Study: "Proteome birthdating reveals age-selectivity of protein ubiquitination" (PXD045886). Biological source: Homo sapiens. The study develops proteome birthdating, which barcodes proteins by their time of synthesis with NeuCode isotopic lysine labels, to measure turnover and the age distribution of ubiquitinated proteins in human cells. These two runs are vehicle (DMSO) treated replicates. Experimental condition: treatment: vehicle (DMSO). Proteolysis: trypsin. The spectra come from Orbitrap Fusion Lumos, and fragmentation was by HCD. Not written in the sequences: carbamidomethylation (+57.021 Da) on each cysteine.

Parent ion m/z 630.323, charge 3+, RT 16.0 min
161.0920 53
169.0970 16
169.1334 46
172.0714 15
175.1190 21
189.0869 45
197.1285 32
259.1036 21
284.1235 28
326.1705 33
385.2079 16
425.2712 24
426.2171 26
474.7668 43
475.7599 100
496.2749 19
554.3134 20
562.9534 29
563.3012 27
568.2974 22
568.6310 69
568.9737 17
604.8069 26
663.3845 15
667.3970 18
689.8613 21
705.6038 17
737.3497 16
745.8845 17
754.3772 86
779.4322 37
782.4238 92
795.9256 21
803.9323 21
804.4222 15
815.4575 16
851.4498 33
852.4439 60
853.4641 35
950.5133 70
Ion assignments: nothing assigned
Match: no confident match
Measured neutral mass: 1887.947 Da